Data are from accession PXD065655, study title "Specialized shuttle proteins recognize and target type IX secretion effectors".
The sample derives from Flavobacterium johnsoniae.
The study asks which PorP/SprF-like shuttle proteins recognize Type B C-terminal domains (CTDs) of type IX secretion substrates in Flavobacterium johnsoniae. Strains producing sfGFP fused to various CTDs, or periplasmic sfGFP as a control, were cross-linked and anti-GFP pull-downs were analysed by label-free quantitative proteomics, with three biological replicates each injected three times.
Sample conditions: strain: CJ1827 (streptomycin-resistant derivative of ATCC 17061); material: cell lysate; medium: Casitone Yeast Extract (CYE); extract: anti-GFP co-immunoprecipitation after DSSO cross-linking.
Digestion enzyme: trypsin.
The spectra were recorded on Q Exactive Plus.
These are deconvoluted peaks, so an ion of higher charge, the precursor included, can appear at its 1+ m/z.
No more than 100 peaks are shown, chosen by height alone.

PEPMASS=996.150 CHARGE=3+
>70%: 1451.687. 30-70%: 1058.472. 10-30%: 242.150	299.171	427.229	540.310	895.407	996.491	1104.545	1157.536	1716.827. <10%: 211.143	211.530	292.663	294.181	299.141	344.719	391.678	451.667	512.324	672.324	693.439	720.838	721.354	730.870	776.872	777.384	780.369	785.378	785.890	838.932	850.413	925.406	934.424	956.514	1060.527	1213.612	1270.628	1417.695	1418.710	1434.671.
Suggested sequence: RPLLNVFDEENNQFLVYN(+0.98)DEELFK
Posterior probability: 0.90
Could also be: none
Molecular formula: C136H200N32O44 | Calculated monoisotopic mass: 2985.4396 Da | Share of listed intensity explained: 36% | Backbone bonds with an ion: 10 of 23 | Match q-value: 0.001 | Residues the ladder does not order: R1-V6, F7-E10, D19-L22, F23-K24
Ions assigned: 1058.472 is y(8), 1157.536 is y(9), 895.407 is y(7), 1716.827 is b(14), 785.378 is b(13)++, 1270.628 is y(10), 1417.695 is y(11), 1213.612 is b(10), 721.354 is b(12)++, 850.413 is b(14)-NH3++, 294.181 is y(2), 1418.710 is y(11) iso1, 693.439 is b(6), 776.872 is b(13)-NH3++, 780.369 is y(6)